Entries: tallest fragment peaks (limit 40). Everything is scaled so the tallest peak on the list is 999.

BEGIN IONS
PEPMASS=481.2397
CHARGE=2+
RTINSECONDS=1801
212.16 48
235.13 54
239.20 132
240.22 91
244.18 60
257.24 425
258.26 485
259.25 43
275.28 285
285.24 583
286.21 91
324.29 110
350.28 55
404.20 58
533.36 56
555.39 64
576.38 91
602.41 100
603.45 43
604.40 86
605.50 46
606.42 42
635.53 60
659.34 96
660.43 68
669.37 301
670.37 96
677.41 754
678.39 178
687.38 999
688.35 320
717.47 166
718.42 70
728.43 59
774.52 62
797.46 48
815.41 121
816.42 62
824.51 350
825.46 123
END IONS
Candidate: HFTVSDQK (prob. 99%)
Elemental formula: C42H64N12O14; Calculated mass: 960.4665 Da; Share of listed intensity explained: 78%; Backbone bonds with an ion: 6 of 7; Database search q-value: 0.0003; Protein match: Probable Enterochelin esterase (Bd1622, Q6MMK6); Position in protein: 136-143; Residues the ladder does not order: S5-D6
Peak annotations: b6 687.38 | y6 677.41 | b2 285.24 | y2-NH3 258.26 | a2 257.24 | y7 824.51 | b6 isotope 688.35 | b6-H2O 669.37 | y2 275.28 | y6 isotope 678.39 | y4++ 239.20 | y7 isotope 825.46 | b7 815.41 | a6 or y6-H2O 659.34 | b6-H2O isotope 670.37 | y5 576.38 | b7 isotope 816.42 | b7-H2O 797.46

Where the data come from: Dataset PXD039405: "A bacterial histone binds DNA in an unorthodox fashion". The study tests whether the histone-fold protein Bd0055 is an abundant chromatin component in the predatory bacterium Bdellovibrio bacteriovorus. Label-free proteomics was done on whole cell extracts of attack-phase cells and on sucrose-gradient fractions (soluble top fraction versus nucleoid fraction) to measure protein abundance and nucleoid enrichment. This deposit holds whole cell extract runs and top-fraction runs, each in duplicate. The digestion used trypsin. The spectra were recorded with CID fragmentation. Expect fragment mass errors of up to 0.5 m/z.